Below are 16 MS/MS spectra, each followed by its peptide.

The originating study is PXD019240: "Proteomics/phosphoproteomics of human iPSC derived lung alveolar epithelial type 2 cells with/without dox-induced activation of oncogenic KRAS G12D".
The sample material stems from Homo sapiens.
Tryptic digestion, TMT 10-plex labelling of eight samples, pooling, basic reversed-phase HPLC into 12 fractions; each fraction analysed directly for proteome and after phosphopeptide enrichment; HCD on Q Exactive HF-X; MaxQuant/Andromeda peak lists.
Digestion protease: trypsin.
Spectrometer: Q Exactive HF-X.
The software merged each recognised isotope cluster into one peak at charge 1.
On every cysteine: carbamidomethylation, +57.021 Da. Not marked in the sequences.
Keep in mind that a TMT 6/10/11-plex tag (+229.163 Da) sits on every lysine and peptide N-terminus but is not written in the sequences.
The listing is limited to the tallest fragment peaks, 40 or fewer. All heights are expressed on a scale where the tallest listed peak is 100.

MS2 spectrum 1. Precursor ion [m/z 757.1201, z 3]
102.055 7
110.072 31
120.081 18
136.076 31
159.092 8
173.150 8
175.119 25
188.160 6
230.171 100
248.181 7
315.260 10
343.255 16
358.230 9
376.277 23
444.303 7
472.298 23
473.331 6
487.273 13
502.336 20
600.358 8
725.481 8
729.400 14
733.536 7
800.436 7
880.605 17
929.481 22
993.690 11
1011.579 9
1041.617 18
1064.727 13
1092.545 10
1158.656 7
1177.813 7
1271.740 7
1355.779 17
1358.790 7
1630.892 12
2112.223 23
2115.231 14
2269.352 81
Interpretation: QELEAEYLAIFKK, 99%
Mods: only the fixed ones | Explained intensity: 58% | Cleavages seen: 12 of 12 | Measured neutral mass: 2268.338 Da
Labelled peaks: E immonium 102.055; F immonium 120.081; Y immonium 136.076; cleaved tag 230.171; b1 358.230; y1 376.277; b2 487.273; b3 600.358; b4 729.400; y2 733.536; b5 800.436; y3 880.605; b6 929.481; y4 993.690; y5 1064.727; b7 1092.545; y6 1177.813; p 2269.352

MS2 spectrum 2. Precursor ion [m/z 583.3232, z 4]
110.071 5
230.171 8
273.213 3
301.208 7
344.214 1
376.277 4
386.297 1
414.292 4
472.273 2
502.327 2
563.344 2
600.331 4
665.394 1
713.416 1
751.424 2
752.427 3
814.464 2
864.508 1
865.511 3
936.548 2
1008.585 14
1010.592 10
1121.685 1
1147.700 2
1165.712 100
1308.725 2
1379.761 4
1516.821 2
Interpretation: NQQITHANNTVSNFKR, 90%
Mods: only the fixed ones | Explained intensity: 16% | Cleavages seen: 7 of 15 | Organism: Homo sapiens | Measured neutral mass: 2329.264 Da
Labelled peaks: H immonium 110.071; cleaved tag 230.171; b1 344.214; b2 472.273; b3 600.331; b4 713.416; b5 814.464; y9 1308.725; y10 1379.761; y11 1516.821

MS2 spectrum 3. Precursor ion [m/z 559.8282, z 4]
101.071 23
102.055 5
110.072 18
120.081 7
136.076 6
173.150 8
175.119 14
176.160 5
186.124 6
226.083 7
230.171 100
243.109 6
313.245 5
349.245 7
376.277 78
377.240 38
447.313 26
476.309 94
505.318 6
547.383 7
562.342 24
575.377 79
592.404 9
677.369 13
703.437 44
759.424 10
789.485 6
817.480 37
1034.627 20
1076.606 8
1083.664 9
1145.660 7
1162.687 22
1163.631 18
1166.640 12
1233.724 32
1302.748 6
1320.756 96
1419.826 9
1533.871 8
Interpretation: FVVQNVSAQKDGEK, 99%
Mods: only the fixed ones | Explained intensity: 83% | Cleavages seen: 13 of 13 | Organism: Homo sapiens | Measured neutral mass: 2235.284 Da
Labelled peaks: Q immonium 101.071; E immonium 102.055; F immonium 120.081; cleaved tag 230.171; internal QN 243.109; a1 349.245; y1 376.277; b1 377.240; b2 476.309; y2 505.318; a3 547.383; y3 562.342; b3 575.377; y4 677.369; b4 703.437; a5 789.485; b5 817.480; y5 1034.627; y6-NH3 1145.660; y6 1162.687; y7 1233.724; y8-H2O 1302.748; y8 1320.756; y9 1419.826; y10 1533.871

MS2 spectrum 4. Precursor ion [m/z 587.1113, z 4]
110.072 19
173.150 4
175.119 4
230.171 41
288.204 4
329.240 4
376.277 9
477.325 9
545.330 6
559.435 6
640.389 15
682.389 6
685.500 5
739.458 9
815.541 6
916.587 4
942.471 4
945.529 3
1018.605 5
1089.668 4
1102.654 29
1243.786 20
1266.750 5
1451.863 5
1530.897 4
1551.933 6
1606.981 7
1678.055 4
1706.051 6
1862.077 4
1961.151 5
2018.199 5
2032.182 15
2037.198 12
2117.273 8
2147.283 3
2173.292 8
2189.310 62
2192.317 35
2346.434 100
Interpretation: VKETADFKVYTK, 99%
Mods: only the fixed ones | Explained intensity: 33% | Cleavages seen: 8 of 11 | Organism: Homo sapiens | Measured neutral mass: 2344.416 Da
Labelled peaks: cleaved tag 230.171; b1 329.240; y1 376.277; y2 477.325; y3 640.389; y4 739.458; b3 815.541; b4 916.587; b6 1102.654; y6 1243.786; y9 1530.897; b8 1606.981; a9 1678.055; b9 1706.051

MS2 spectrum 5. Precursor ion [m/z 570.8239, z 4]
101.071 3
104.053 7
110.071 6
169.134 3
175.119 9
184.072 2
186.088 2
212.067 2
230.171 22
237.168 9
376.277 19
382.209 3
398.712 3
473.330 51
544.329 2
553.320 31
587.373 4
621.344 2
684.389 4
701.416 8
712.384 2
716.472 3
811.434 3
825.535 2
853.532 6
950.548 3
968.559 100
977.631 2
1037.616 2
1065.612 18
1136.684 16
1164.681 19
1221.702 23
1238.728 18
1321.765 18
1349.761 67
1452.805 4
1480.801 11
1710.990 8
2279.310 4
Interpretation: KEHDPVGQMVNNPK, 99%
Mods: only the fixed ones | Explained intensity: 83% | Cleavages seen: 12 of 13 | Organism: Homo sapiens | Measured neutral mass: 2279.266 Da
Labelled peaks: Q immonium 101.071; M immonium 104.053; H immonium 110.071; internal GQ 186.088; cleaved tag 230.171; y2++ 237.168; y1 376.277; internal PVGQ 382.209; y2 473.330; y3 587.373; y4-NH3 684.389; y4 701.416; b2 716.472; a3 825.535; b3 853.532; b4-H2O 950.548; b4 968.559; a5 1037.616; b5 1065.612; a6 1136.684; b6 1164.681; b7 1221.702; a8 1321.765; b8 1349.761; a9 1452.805; b9 1480.801

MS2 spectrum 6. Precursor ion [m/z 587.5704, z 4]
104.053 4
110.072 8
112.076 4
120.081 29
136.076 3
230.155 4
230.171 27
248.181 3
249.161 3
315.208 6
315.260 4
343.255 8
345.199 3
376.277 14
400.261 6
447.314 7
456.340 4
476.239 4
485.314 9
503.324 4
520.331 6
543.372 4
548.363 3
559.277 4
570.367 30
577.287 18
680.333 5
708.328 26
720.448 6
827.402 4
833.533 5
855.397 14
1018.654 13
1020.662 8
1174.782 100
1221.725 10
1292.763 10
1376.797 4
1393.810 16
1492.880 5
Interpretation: DMTMFVTASKDNTAK, 99%
Mods: only the fixed ones | Explained intensity: 46% | Cleavages seen: 11 of 14 | Organism: Homo sapiens | Measured neutral mass: 2346.252 Da
Labelled peaks: M immonium 104.053; F immonium 120.081; cleaved tag 230.171; b1 345.199; y1 376.277; y2 447.314; b2 476.239; y3 548.363; b3-H2O 559.277; b3 577.287; a4 680.333; b4 708.328; a5 827.402; b5 855.397; y7 1221.725; y8 1292.763; y9 1393.810; y10 1492.880

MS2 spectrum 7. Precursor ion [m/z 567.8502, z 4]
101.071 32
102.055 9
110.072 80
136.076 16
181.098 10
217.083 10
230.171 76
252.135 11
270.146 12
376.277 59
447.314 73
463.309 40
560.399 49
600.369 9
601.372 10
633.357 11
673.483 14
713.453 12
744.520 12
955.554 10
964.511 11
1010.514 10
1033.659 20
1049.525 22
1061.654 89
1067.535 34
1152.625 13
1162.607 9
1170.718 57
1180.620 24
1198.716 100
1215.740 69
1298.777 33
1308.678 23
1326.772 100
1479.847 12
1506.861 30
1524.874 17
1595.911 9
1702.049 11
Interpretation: AFGQAKHQPTAIIAK, 99%
Mods: only the fixed ones | Explained intensity: 71% | Cleavages seen: 9 of 14 | Organism: Homo sapiens | Measured neutral mass: 2267.372 Da
Labelled peaks: Q immonium 101.071; H immonium 110.072; cleaved tag 230.171; internal PTA-H2O 252.135; internal PTA 270.146; y1 376.277; y2 447.314; y3 560.399; b4 633.357; y4 673.483; y5 744.520; a6 1033.659; b6 1061.654; a7 1170.718; b7 1198.716; a8 1298.777; b8 1326.772; b10-H2O 1506.861; b10 1524.874; b11 1595.911

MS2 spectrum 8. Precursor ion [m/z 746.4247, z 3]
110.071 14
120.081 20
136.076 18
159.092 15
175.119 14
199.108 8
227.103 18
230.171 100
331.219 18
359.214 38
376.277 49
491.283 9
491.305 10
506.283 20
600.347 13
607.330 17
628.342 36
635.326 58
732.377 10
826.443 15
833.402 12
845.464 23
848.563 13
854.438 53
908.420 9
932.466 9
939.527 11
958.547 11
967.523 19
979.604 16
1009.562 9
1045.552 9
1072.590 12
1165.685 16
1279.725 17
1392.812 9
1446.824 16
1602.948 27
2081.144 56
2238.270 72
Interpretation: EFEPLLNWMKDK, 99%
Mods: only the fixed ones | Explained intensity: 57% | Cleavages seen: 11 of 11 | Organism: Homo sapiens | Measured neutral mass: 2236.252 Da
Labelled peaks: F immonium 120.081; W immonium 159.092; internal EP-CO 199.108; internal EP 227.103; cleaved tag 230.171; a1 331.219; b1 359.214; y1 376.277; y2 491.305; b2 506.283; a3 607.330; b3 635.326; b4 732.377; b5 845.464; y3 848.563; b6 958.547; y4 979.604; b7 1072.590; y5 1165.685; y6 1279.725; y7 1392.812; y9 1602.948

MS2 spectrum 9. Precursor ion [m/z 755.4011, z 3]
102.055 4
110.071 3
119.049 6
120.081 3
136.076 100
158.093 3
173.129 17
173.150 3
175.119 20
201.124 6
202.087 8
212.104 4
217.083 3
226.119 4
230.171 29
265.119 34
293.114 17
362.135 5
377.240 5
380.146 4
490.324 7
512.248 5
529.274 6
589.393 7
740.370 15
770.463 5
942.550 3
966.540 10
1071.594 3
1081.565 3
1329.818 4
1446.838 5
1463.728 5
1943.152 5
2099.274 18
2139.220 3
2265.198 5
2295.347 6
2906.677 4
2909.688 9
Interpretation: FLVPDYNDEIRQEQLR, 90%
Mods: only the fixed ones | Explained intensity: 47% | Cleavages seen: 7 of 15 | Organism: Homo sapiens | Measured neutral mass: 2263.181 Da
Labelled peaks: E immonium 102.055; F immonium 120.081; Y immonium 136.076; y1-NH3 158.093; y1 175.119; cleaved tag 230.171; b1 377.240; b2 490.324; b3 589.393; y7 942.550; y8 1071.594; y11 1463.728

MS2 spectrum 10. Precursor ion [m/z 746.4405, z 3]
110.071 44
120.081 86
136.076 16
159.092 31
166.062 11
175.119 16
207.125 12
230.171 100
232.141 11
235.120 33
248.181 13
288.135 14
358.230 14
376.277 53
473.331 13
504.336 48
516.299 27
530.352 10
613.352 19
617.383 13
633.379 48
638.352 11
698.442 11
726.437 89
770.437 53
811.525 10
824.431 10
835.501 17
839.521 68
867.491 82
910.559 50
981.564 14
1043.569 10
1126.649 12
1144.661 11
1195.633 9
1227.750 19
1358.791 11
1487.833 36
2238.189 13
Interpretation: QGTPLIAFSLLPHEQK, 99%
Mods: only the fixed ones | Explained intensity: 74% | Cleavages seen: 12 of 15 | Organism: Homo sapiens | Measured neutral mass: 2236.300 Da
Labelled peaks: H immonium 110.071; F immonium 120.081; internal PH-CO 207.125; cleaved tag 230.171; internal PH 235.120; b1 358.230; y1 376.277; y2 504.336; b3 516.299; b4 613.352; y3 633.379; a5 698.442; b5 726.437; y4 770.437; a6 811.525; b6 839.521; y5 867.491; b7 910.559; b9-H2O 1126.649; b9 1144.661

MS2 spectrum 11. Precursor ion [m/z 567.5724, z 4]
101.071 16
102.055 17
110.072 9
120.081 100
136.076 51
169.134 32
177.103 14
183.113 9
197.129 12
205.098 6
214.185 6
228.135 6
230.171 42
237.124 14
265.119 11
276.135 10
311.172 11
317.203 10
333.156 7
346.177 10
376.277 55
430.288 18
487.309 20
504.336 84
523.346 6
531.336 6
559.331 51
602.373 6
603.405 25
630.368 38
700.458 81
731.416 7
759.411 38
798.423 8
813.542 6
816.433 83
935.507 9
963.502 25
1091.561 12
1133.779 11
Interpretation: SLEAEGFQVTYLPVQK, 99%
Mods: only the fixed ones | Explained intensity: 94% | Cleavages seen: 13 of 15 | Organism: Homo sapiens | Measured neutral mass: 2266.260 Da
Labelled peaks: Q immonium 101.071; E immonium 102.055; F immonium 120.081; Y immonium 136.076; internal PV-CO 169.134; internal GF-CO 177.103; internal PV 197.129; internal GF 205.098; internal QV 228.135; cleaved tag 230.171; internal TY-CO 237.124; internal TY 265.119; internal FQ 276.135; b1 317.203; internal GFQ 333.156; y1 376.277; b2 430.288; y2-NH3 487.309; y2 504.336; a3 531.336; b3 559.331; a4 602.373; y3 603.405; b4 630.368; y4 700.458; a5 731.416; b5 759.411; b6-H2O 798.423; y5 813.542; b6 816.433; a7 935.507; b7 963.502; b8 1091.561

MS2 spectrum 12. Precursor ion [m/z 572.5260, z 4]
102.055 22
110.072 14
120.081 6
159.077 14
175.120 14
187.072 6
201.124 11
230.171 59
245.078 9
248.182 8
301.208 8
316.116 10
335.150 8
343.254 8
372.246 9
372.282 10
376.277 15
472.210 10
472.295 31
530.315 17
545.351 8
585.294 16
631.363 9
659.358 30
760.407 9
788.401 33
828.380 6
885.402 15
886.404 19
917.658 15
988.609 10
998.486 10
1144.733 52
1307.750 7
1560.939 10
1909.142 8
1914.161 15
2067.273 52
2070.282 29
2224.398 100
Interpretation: AATGEEVSAEDLGGADLHCR, 99%
Mods: only the fixed ones | Explained intensity: 40% | Cleavages seen: 12 of 19 | Organism: Homo sapiens | Measured neutral mass: 2286.075 Da
Labelled peaks: E immonium 102.055; H immonium 110.072; y1 175.120; cleaved tag 230.171; b1 301.208; internal GEE 316.116; y2 335.150; b2 372.246; y3 472.210; b4 530.315; y4 585.294; a5 631.363; b5 659.358; a6 760.407; b6 788.401; y7 828.380; y8 885.402; y9 998.486

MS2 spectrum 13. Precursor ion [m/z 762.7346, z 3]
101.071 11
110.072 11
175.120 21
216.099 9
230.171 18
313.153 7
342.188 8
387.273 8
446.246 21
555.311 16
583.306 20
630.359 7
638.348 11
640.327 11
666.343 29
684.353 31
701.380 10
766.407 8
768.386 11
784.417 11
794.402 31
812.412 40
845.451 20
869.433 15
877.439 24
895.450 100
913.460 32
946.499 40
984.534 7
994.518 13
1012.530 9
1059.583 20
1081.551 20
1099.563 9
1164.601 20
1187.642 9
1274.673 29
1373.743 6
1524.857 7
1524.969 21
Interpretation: SEHTQTVSQLTSQNEVLR, 99%
Mods: only the fixed ones | Explained intensity: 83% | Cleavages seen: 13 of 17 | Organism: Homo sapiens | Measured neutral mass: 2285.182 Da
Labelled peaks: Q immonium 101.071; H immonium 110.072; y1 175.120; internal SQ 216.099; cleaved tag 230.171; y3 387.273; b2 446.246; a3 555.311; b3 583.306; y5 630.359; b4-H2O 666.343; b4 684.353; a5 784.417; b5-H2O 794.402; b5 812.412; y7 845.451; b14-NH3++ 877.439; b6-H2O 895.450; b6 913.460; y8 946.499; a7 984.534; b7-H2O 994.518; b7 1012.530; y9 1059.583; b8-H2O 1081.551; b8 1099.563; y10 1187.642; y11 1274.673; y12 1373.743

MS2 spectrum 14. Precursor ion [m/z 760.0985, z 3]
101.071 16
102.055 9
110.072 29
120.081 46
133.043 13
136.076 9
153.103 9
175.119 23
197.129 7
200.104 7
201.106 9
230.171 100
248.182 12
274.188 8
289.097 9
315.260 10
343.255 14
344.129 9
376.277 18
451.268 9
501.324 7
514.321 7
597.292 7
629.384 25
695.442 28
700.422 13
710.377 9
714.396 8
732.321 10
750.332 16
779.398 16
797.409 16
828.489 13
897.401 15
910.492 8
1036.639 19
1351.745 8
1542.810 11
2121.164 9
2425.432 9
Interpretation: LSAQAQVAEDILDKYR, 99%
Mods: only the fixed ones | Explained intensity: 45% | Cleavages seen: 8 of 15 | Organism: Homo sapiens | Measured neutral mass: 2277.274 Da
Labelled peaks: Q immonium 101.071; E immonium 102.055; Y immonium 136.076; y1 175.119; cleaved tag 230.171; a1 315.260; b1 343.255; b3 501.324; b4 629.384; y3 695.442; b5 700.422; y6 1036.639; y9 1351.745

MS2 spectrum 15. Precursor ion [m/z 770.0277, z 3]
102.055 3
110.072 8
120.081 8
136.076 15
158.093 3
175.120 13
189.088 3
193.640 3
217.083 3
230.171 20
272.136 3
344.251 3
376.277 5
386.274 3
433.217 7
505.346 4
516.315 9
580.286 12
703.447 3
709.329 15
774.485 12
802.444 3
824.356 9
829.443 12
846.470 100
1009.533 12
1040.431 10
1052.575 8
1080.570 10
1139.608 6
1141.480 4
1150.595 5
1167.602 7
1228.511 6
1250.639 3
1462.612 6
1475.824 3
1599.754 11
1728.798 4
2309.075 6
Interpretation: RFPTDYASTSEDEFGSNR, 99%
Mods: only the fixed ones | Explained intensity: 87% | Cleavages seen: 11 of 17 | Organism: Homo sapiens | Measured neutral mass: 2307.061 Da
Labelled peaks: E immonium 102.055; F immonium 120.081; Y immonium 136.076; y1-NH3 158.093; y1 175.120; internal ST 189.088; b1++ 193.640; internal TD 217.083; cleaved tag 230.171; y2-NH3 272.136; b1 386.274; y4 433.217; a2 505.346; b2-NH3 516.315; y5 580.286; y6 709.329; y7 824.356; b5-NH3 829.443; b5 846.470; b6 1009.533; y9 1040.431; a7 1052.575; b7 1080.570; a8 1139.608; y10 1141.480; b8 1167.602; y11 1228.511; b9-H2O 1250.639; y13 1462.612; b12 1599.754; b13 1728.798

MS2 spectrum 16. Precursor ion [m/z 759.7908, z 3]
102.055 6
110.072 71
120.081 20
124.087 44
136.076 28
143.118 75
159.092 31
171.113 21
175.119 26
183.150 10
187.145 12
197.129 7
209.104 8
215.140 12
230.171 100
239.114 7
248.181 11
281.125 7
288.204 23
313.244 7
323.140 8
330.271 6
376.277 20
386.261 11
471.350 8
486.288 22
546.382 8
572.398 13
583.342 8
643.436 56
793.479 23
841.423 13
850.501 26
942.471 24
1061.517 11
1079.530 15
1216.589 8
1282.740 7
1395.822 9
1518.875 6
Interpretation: QQPPLGPSSSLLSLPGLK, 90%
Mods: only the fixed ones | Explained intensity: 33% | Cleavages seen: 7 of 17 | Organism: Homo sapiens | Measured neutral mass: 2276.351 Da
Labelled peaks: cleaved tag 230.171; y1 376.277; y2-H2O 471.350; b2 486.288; y3 546.382; b3 583.342; y4 643.436; b5 793.479; b6 850.501